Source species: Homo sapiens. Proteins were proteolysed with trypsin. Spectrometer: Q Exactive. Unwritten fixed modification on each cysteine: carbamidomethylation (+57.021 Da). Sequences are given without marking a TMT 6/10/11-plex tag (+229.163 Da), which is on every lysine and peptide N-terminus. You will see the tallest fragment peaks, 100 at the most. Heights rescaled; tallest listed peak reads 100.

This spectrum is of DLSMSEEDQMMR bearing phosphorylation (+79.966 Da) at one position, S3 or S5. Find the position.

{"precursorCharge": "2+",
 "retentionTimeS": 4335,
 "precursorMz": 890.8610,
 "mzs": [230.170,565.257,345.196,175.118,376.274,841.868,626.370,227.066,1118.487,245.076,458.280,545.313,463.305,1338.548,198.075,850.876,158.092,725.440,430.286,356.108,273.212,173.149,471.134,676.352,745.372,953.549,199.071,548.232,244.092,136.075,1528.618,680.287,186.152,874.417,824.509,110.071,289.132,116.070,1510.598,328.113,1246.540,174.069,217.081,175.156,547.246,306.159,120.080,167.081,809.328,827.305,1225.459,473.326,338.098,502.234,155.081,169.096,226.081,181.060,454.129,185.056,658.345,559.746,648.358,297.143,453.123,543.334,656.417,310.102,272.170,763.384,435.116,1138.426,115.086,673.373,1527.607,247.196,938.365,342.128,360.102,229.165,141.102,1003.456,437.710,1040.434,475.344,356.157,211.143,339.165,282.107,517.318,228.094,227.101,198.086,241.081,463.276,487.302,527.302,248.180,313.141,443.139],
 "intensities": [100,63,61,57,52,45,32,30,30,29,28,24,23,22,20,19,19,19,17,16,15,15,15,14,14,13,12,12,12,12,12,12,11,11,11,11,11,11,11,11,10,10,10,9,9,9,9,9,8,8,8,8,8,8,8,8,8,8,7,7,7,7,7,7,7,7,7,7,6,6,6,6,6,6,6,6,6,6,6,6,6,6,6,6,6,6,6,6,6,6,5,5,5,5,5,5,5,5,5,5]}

ion(s): b3+ at 545.313 and b4+ at 676.352 | fits: S5 | does not fit: S3. The peptide is DLSMS[Phospho]EEDQMMR; the site is S5.

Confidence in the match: near certain, 99%
Fragment matches:
230.170  cleaved tag
565.257  y4+
345.196  b1+
175.118  y1+
841.868  p-H3PO4++
1118.487  b8-H3PO4+
458.280  b2+
545.313  b3+
1338.548  y11-H3PO4+
158.092  y1-NH3+
430.286  a2+
676.352  b4+
745.372  b5-H3PO4+
548.232  y4-NH3+
680.287  y5+
874.417  b6-H3PO4+
289.132  y2-NH3+
1246.540  b9-H3PO4+
547.246  y4-H2O+
306.159  y2+
809.328  y6+
1225.459  y10-H3PO4+
658.345  b4-H2O+
648.358  a4+
1138.426  y9-H3PO4+
938.365  y7+
1003.456  b7-H3PO4+
517.318  a3+
527.302  b3-H2O+